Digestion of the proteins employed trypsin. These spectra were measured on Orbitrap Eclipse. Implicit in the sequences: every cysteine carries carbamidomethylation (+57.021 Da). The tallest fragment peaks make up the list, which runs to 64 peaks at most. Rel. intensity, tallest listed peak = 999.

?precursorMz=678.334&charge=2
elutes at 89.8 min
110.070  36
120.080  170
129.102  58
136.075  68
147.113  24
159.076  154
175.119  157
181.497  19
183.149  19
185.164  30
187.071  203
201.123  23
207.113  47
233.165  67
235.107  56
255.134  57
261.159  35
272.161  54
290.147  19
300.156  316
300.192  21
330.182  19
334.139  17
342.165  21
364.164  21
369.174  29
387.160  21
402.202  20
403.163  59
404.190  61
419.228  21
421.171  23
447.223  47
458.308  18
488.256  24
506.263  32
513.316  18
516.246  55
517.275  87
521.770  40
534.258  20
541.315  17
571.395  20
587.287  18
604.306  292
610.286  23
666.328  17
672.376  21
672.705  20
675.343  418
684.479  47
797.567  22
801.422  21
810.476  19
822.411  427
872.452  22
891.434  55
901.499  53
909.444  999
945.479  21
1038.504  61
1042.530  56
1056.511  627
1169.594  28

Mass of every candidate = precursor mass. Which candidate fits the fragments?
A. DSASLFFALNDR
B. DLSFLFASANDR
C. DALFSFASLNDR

Candidate C. A count of matched b and y ions gives 4 for A, 4 for B and 14 for C.

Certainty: confident
Ion assignments:
909.44 → y8
1056.51 → y9
822.41 → y7
675.34 → y6
300.16 → b3
604.31 → y5
187.07 → b2
120.08 → Imm-F
175.12 → y1
159.08 → a2
517.28 → y4
233.17 → LF-CO internal
1038.50 → y9-H2O
404.19 → y3
235.11 → FS internal
891.43 → y8-H2O
516.25 → b5-H2O
272.16 → a3
207.11 → FS-CO internal
447.22 → b4
261.16 → LF internal
506.26 → a5
1169.59 → y10
201.12 → SL internal
387.16 → y3-NH3
419.23 → a4
534.26 → b5
290.15 → y2